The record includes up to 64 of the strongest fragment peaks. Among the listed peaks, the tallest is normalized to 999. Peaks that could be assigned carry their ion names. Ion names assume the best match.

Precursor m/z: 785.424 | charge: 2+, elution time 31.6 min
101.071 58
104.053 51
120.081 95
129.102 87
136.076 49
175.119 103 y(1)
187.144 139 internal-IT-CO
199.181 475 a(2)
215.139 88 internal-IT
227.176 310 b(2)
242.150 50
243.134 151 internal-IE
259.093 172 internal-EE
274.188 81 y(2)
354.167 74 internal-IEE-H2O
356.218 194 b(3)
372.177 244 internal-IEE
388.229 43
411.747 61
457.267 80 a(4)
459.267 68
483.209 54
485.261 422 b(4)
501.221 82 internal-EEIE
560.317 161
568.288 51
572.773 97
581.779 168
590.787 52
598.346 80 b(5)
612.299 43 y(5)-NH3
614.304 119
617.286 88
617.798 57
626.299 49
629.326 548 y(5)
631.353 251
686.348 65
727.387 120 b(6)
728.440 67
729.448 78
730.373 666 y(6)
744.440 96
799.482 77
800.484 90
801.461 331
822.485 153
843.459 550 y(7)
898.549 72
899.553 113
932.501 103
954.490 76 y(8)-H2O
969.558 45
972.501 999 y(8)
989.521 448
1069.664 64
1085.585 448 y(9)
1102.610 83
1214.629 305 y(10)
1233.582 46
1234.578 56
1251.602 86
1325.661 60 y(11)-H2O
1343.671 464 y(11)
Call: IIEEIEITPEEVR [0.99]
Modified residues: none
Bonds covered: 9 of 12
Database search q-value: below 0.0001
Neutral mass: 1568.833 Da
Residues the ladder does not order: P9-E11
Looks chimeric with: QITHGQLEDGTAIGMGLATAVNR [z=3] - b(2) 242.150, y(3) 388.229, y(4) 459.267, y(5) 560.317, y(6) 631.353, y(7) 744.440, y(8) 801.461, y(9) 932.501, y(10) 989.521, y(11) 1102.610, b(12) 1251.602

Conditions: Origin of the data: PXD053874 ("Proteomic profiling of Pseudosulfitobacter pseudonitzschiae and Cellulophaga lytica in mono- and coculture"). The study's record names Cellulophaga lytica and Pseudosulfitobacter pseudonitzschiae. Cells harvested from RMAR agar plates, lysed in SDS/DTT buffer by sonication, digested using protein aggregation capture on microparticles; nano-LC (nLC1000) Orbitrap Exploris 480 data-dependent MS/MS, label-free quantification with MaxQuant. Sample conditions: material: cells from agar colonies; medium: RMAR agar (1.2% agar). Peptides were generated by digestion with trypsin. Note that the data were acquired on Orbitrap Exploris 480 with HCD fragmentation.